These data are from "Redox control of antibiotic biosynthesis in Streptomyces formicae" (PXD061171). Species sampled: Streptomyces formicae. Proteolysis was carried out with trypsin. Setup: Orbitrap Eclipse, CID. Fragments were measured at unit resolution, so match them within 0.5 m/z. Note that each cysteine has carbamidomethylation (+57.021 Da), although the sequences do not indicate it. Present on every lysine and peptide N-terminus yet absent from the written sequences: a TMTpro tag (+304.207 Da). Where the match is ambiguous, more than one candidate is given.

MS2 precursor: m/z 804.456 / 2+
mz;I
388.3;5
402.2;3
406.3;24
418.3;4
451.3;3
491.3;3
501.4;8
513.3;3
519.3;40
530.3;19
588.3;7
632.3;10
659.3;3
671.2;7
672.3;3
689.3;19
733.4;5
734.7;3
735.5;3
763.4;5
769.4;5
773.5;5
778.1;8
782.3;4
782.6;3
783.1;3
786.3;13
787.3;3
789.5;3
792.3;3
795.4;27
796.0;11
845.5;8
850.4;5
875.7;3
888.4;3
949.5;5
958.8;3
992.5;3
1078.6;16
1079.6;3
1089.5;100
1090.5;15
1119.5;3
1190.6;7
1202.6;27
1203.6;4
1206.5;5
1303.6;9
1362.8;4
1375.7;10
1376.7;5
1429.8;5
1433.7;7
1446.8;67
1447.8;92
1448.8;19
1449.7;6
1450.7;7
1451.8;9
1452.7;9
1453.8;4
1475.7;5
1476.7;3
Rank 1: TIPFSVEQGVAR
How sure: very strong
Mods: only the fixed ones
Elemental formula: C66[13C]7H119N17[15N]2O21
Monoisotopic mass: 1606.9003 Da
Backbone bonds with an ion: 10 of 11
Protein match: Putative peptidase (KY5_7738, A0A291QML6)
Location: 93-104
Protein's organism: Streptomyces formicae
Observed mass: 1606.897 Da
Residues the ladder does not order: G9-V10
Fragment annotation: 402.2 y4, 406.3 b1, 491.3 a2, 501.4 b2-18, 513.3 y5-17, 519.3 b2, 530.3 y5, 659.3 y6, 763.4 b4, 795.4 prec-18(2+), 845.5 y8, 850.4 b5, 949.5 b6, 992.5 y9, 1078.6 b7, 1079.6 b7 iso1, 1089.5 y10, 1090.5 y10 iso1, 1202.6 y11, 1203.6 y11 iso1, 1206.5 b8, 1362.8 b10, 1433.7 b11